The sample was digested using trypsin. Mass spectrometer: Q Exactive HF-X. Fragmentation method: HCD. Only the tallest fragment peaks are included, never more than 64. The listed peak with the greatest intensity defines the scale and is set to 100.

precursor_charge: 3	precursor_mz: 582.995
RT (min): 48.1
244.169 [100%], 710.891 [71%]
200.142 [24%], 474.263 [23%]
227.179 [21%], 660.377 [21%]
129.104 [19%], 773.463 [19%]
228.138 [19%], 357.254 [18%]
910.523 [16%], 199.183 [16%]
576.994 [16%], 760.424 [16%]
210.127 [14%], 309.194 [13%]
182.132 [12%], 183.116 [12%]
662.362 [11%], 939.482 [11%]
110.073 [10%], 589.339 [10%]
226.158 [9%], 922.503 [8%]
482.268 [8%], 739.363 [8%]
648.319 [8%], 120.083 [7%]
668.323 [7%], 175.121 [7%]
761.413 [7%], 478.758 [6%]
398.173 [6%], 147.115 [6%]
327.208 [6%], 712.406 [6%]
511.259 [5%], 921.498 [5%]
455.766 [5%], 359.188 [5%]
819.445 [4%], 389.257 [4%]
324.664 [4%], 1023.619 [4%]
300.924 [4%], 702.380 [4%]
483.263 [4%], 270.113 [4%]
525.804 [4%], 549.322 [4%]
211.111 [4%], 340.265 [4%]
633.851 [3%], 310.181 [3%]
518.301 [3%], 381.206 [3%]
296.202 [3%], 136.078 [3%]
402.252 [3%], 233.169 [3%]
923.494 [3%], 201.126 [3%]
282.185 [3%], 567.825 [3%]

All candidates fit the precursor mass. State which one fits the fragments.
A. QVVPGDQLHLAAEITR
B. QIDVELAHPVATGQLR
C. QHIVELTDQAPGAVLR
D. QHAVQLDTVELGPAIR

Select A (QVVPGDQLHLAAEITR). Matched fragment ions of the b and y series: 14 for A, 1 for B, 1 for C and 1 for D.

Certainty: 0.99
Labelled peaks: y13(2+) = 710.891 | a2 = 200.142 | y13(3+) = 474.263 | y6 = 660.377 | y7 = 773.463 | b2 = 228.138 | y8 = 910.523 | parent-18(3+) = 576.994 | y14(2+) = 760.424 | b2-18 = 210.127 | b3-18 = 309.194 | y12(2+) = 662.362 | imm H = 110.073 | y5 = 589.339 | int PGDQLH = 648.319 | y1 = 175.121 | b9-18(2+) = 478.758 | int PGDQ = 398.173 | b3 = 327.208 | int PGDQL = 511.259 | y8(2+) = 455.766 | b8-18 = 819.445 | y3 = 389.257 | y13-17(2+) = 702.380 | int PGD = 270.113 | b2-17 = 211.111 | y11(2+) = 633.851 | b3-17 = 310.181 | y4 = 518.301 | int VVP = 296.202 | y10-17(2+) = 567.825